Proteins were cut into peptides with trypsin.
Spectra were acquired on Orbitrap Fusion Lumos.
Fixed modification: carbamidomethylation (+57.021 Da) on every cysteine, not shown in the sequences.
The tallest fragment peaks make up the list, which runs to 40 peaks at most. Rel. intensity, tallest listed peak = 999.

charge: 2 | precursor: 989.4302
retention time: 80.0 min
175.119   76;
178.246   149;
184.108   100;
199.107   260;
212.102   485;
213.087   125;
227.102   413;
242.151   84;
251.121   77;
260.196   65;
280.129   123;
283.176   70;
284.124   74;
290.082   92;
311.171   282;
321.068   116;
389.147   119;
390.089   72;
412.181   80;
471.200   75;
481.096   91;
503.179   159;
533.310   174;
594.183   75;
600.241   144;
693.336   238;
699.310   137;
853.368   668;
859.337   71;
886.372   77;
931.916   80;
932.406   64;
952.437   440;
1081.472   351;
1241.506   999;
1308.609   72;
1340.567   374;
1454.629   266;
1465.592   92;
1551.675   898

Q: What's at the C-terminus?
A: Lysine (K)

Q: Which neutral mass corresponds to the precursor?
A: A neutral mass of 1976.846 Da follows from (m/z − 1.00728) × 2.

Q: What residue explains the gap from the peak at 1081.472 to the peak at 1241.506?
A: With a residue mass of 160.031, cysteine (C) with carbamidomethylation matches the gap of 160.034.

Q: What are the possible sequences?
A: EAPEPNVCEVCCCLLK - 99%

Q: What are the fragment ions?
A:
184.108: int(PN-CO)
199.107: int(PE-CO)
212.102: int(PN)
227.102: int(PE)
260.196: y2
280.129: b3-H2O
290.082: int(CE)
311.171: int(PNV)
321.068: int(CC)
389.147: int(VCE)
471.200: int(PNVC)
481.096: int(CCC)
533.310: y4
594.183: int(CCCL)
600.241: int(PNVCE)
693.336: y5
699.310: int(PNVCEV)
853.368: y6
952.437: y7
1081.472: y8
1241.506: y9
1340.567: y10
1454.629: y11
1551.675: y12

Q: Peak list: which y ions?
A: y2, y4, y5, y6, y7, y8, y9, y10, y11 and y12.

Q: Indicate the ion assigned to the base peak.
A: The peak at m/z 1241.506 is y9: the last 9 residues (CEVCCCLLK), charge 1+.